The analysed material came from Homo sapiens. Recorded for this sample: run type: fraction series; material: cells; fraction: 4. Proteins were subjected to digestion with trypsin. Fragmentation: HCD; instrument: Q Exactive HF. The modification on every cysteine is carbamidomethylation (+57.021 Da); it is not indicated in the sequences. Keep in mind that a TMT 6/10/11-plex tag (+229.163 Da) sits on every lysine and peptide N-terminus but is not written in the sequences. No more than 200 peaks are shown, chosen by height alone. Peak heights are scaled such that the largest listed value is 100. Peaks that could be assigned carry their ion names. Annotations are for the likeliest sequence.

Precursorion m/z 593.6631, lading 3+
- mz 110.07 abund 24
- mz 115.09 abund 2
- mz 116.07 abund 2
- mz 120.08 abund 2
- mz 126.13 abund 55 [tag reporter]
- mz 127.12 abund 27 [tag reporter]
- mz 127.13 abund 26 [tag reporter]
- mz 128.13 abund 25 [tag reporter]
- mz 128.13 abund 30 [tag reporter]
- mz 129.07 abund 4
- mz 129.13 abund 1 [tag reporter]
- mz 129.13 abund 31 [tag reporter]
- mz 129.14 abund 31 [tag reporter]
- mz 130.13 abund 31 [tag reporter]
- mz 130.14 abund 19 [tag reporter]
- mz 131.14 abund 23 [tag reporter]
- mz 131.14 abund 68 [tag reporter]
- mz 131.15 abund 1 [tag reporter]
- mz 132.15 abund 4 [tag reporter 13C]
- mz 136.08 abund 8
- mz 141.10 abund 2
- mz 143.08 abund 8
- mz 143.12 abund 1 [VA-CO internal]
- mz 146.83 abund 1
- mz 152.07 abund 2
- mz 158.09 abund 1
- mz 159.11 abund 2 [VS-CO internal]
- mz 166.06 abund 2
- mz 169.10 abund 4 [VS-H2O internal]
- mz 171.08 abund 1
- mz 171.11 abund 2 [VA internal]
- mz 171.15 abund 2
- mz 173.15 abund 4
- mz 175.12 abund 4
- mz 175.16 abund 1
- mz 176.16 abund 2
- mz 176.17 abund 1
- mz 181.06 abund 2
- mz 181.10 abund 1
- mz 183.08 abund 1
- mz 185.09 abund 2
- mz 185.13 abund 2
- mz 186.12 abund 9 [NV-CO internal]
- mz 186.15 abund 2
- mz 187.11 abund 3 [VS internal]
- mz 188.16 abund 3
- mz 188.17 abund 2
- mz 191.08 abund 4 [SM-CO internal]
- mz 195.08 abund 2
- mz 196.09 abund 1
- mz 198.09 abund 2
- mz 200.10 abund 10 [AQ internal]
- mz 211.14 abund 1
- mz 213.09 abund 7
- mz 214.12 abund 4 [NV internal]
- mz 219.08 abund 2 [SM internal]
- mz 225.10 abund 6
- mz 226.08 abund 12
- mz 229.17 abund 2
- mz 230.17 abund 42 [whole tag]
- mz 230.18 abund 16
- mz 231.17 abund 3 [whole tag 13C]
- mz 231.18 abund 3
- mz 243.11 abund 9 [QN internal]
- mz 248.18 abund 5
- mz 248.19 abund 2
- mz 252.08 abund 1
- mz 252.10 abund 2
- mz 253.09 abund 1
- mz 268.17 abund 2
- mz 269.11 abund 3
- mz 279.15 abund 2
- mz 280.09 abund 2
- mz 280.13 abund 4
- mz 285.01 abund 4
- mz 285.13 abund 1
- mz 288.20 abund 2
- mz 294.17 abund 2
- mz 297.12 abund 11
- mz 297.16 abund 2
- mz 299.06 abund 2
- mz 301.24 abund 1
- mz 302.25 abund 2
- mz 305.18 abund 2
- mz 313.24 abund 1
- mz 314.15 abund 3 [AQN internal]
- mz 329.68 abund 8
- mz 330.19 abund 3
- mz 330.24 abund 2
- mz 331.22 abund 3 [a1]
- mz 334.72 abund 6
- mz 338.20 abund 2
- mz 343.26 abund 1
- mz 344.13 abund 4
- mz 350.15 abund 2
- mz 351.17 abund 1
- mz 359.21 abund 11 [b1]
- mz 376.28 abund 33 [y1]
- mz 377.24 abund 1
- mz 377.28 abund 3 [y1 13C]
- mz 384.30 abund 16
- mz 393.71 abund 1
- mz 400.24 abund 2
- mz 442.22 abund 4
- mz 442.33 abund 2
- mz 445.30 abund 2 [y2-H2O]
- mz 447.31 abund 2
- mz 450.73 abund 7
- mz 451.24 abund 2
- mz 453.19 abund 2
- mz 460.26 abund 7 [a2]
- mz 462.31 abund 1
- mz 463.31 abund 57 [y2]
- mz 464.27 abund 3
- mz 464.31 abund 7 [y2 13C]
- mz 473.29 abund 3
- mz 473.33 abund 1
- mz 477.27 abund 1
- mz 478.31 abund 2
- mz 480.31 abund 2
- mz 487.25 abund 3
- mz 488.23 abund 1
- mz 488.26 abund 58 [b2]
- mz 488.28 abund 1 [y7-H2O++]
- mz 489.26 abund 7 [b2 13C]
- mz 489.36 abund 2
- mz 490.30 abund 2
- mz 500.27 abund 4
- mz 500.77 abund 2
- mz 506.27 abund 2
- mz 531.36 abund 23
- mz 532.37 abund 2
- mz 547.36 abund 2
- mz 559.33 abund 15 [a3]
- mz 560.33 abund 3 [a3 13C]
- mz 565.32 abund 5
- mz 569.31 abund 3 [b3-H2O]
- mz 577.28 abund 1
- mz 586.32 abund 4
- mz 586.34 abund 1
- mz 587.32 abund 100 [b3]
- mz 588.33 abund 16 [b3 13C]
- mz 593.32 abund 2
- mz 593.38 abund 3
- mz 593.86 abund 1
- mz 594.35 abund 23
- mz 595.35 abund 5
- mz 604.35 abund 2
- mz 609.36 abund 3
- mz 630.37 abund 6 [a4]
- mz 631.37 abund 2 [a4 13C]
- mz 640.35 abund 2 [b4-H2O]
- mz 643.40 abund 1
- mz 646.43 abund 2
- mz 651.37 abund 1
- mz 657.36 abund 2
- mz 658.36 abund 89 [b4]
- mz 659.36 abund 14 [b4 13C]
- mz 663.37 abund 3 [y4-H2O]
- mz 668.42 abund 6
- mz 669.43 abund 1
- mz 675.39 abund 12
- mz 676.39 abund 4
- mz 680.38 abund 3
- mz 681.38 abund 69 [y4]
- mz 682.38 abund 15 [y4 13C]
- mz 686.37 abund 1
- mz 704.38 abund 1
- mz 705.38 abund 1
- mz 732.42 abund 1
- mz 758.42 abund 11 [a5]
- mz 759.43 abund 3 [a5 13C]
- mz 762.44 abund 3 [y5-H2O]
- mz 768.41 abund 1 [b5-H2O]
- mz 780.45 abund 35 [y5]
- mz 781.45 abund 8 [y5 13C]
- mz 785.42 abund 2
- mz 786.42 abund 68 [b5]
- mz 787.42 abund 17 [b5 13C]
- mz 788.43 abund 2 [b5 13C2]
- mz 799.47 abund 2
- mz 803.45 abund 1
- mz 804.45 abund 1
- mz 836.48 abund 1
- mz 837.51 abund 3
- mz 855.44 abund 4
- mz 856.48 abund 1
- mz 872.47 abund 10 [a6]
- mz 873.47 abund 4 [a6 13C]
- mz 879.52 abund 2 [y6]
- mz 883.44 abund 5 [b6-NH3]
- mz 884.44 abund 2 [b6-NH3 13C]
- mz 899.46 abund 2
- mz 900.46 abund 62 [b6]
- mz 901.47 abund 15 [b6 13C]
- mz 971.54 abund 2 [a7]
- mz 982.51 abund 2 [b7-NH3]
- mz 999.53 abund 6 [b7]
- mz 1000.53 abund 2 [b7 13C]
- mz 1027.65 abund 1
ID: EEVAQNVVSMSK
P(correct): 99%
Chemical formula: C70[13C]8H133N17[15N]2O25S; Theoretical neutral mass: 1777.9650 Da; Precursor error: +1.4 ppm; Intensity explained: 75%; From protein: N-myc-interactor (NMI, Q13287); Species: Homo sapiens; Order not shown by the fragments: S9-M10